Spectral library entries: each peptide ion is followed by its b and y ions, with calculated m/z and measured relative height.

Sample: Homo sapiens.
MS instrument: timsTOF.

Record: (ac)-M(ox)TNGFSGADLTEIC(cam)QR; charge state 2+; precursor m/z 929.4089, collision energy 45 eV
806.383=100 <y6> / 919.467=100 <y7> / 463.208=78 <y3> / 576.292=74 <y4> / 1034.494=67 <y8> /
1162.552=62 <y10> / 705.335=49 <y5> / 1105.531=40 <y9> / 1453.674=8 <y13>

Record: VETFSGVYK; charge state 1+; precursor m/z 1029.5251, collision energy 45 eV
720.356=100 <b7> / 466.266=98 <y4> / 621.288=64 <b6> / 409.245=60 <y3> / 700.366=54 <y6> /
883.420=52 <b8> / 801.414=49 <y7> / 330.166=34 <b3> / 553.298=34 <y5>

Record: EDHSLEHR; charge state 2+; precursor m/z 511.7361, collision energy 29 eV
641.337=100 <y5> / 382.136=91 <b3> / 778.395=82 <y6> / 554.305=78 <y4> / 312.178=61 <y2> /
469.168=57 <b4> / 711.294=54 <b6> / 582.252=42 <b5> / 848.353=41 <b7> / 441.220=37 <y3> /
893.422=36 <y7>

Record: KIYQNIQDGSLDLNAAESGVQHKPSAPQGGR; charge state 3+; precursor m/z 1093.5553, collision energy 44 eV
769.395=100 <y8> / 659.852=85 <y13^2+> / 760.435=58 <b6> / 514.273=53 <y5> / 1003.521=29 <b8>

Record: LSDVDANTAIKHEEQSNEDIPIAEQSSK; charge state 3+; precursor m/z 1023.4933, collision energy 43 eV
1105.514=100 <b20^2+> / 1234.599=68 <y22^2+> / 869.916=57 <b16^2+> / 321.177=51 <y3> / 1048.972=51 <b19^2+> /
1034.993=46 <y18^2+> / 1434.678=45 <y26^2+> / 1310.622=44 <b24^2+> / 1270.117=43 <y23^2+> / 649.315=37 <y6> /
1087.563=36 <y10> / 415.219=23 <b4> / 859.452=22 <y8> / 972.536=13 <y9> / 1000.495=8 <b10> /
1210.582=8 <b22^2+>

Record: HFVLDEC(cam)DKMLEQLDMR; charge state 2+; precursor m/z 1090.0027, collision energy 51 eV
612.314=100 <b5> / 421.186=89 <y3> / 285.135=71 <b2> / 904.456=65 <y7> / 306.159=60 <y2> /
1016.414=46 <b8> / 384.203=45 <b3> / 901.387=44 <b7> / 791.372=24 <y6> / 1163.591=23 <y9>

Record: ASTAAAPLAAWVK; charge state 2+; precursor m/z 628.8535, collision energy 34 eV
784.472=100 <y7> / 926.546=70 <y9> / 855.509=60 <y8> / 473.235=56 <b6> / 997.583=52 <y10> /
331.161=49 <b4> / 574.335=30 <y5> / 432.261=26 <y3> / 687.419=12 <y6>

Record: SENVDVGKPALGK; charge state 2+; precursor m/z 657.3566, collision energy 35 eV
485.308=100 <y5> / 884.520=72 <y9> / 545.220=66 <b5> / 331.125=52 <b3> / 670.425=45 <y7> /
769.493=37 <y8> / 1110.579=36 <b11> / 430.193=31 <b4> / 317.218=26 <y3> / 1097.631=20 <y11> /
644.289=19 <b6> / 983.588=4 <y10>

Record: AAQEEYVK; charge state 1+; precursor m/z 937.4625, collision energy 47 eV
529.225=100 <b5> / 538.287=100 <y4> / 409.245=63 <y3> / 692.289=53 <b6> / 791.357=52 <b7> /
866.425=24 <y7>

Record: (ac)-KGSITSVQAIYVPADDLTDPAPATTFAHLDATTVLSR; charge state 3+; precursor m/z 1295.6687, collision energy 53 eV
850.952=100 <y16^2+> / 934.997=75 <y18^2+> / 1112.606=62 <y10> / 665.859=47 <y12^2+> / 575.351=38 <y5> /
595.824=37 <b11^2+> / 766.907=36 <y14^2+> / 529.298=35 <b5> / 802.426=35 <y15^2+> / 1429.714=35 <y27^2+> /
862.463=34 <y8> / 592.325=32 <y11^2+> / 716.383=32 <y13^2+> / 1183.643=32 <y11> / 1214.603=32 <y23^2+> /
676.399=32 <y6> / 1157.090=30 <y22^2+> / 1532.807=28 <y14> / 1043.034=28 <y20^2+> / 1455.730=27 <b28^2+> /
975.547=26 <y9> / 914.494=26 <b9> / 886.471=25 <y17^2+> / 375.235=24 <y3> / 1431.759=23 <y13> /
747.436=23 <y7> / 843.457=23 <b8> / 1057.536=22 <b20^2+> / 474.303=21 <y4> / 1330.711=21 <y12> /
1099.576=19 <y21^2+> / 514.293=18 <b10^2+> / 992.510=17 <y19^2+> / 1298.648=17 <y25^2+> / 1289.710=15 <b12> /
1009.010=12 <b19^2+> / 1512.272=9 <b29^2+> / 1605.304=9 <b31^2+> / 556.807=8 <y10^2+> / 1700.897=8 <y16> /
1190.642=8 <b11>

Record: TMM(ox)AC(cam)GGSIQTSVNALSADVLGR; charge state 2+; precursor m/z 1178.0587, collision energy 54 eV
830.473=100 <y8> / 345.224=60 <y3> / 901.510=49 <y9> / 668.220=35 <b6> / 611.199=32 <b5> /
1053.416=32 <b10> / 380.131=30 <b3> / 451.168=27 <b4> / 1015.553=27 <y10> / 559.320=25 <y5> /
1201.654=25 <y12> / 1430.760=19 <y14> / 630.357=18 <y6> / 444.293=18 <y4> / 1302.701=17 <y13> /
812.274=13 <b8> / 925.358=13 <b9> / 717.389=11 <y7> / 725.242=9 <b7>

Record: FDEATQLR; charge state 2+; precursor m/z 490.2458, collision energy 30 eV
832.416=100 <y7> / 416.262=87 <y3> / 717.389=77 <y6> / 588.346=60 <y5> / 463.182=32 <b4> /
692.289=32 <b6> / 517.309=22 <y4>

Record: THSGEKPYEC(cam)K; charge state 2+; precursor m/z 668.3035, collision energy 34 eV
696.302=100 <y5> / 512.210=80 <b5> / 953.440=73 <y7> / 824.397=66 <y6> / 1097.493=60 <y9> /
599.249=45 <y4> / 1029.464=44 <b9> / 1010.461=21 <y8> / 640.305=12 <b6>

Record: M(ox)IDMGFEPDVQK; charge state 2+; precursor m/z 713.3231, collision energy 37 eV
586.320=100 <y5> / 862.430=96 <y7> / 919.452=76 <y8> / 261.127=72 <b2> / 376.154=71 <b3> /
507.194=68 <b4> / 715.362=59 <y6> / 1050.492=54 <y9> / 374.240=48 <y3> / 564.216=39 <b5> /
1165.519=39 <y10> / 1278.604=38 <y11>